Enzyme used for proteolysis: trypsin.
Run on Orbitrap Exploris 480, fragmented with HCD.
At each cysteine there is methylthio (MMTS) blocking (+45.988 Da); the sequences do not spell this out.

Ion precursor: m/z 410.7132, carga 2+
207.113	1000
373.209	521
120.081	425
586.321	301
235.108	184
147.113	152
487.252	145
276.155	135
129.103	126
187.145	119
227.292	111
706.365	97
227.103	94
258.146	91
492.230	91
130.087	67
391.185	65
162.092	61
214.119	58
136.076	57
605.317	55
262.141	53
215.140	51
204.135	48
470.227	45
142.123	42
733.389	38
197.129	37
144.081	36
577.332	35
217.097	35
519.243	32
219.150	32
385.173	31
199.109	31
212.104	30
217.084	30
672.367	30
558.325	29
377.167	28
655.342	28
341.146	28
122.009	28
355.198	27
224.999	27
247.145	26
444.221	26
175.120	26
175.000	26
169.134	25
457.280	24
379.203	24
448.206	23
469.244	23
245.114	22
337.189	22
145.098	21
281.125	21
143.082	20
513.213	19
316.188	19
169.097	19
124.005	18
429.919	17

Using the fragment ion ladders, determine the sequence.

The precursor ion at m/z 410.7132 carries charge 2+, so its neutral mass is 819.412 Da.

For the y series, read from the C-terminus and start from water plus a proton (19.018):
y1 147.113: +128.095 = K
y2 276.155: +129.042 = E
y3 373.209: +97.054 = P
y4 487.252: +114.043 = N
y5 586.321: +99.069 = V
y6 733.389: +147.068 = F
Spacing between the final y ion and MH+: 87.03 = S

The spectrum is assigned to SFVNPEK, calculated mass 819.413 Da.

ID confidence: almost certain, 99%
Identified fragments: y1 at 147.11, y2 at 276.16, y3 at 373.21, y4 at 487.25, y5 at 586.32, y6 at 733.39, b2 at 235.11, y1-H2O at 129.10, y1-NH3 at 130.09, y2-H2O at 258.15, y3-H2O at 355.20, y4-H2O at 469.24, y4-NH3 at 470.23, b2-H2O at 217.10, a2 at 207.11, int(PE-CO) at 199.11, int(NP) at 212.10, int(VN) at 214.12, int(FV-CO) at 219.15, int(PE) at 227.10, int(FV) at 247.15, int(NPE) at 341.15, F immonium at 120.08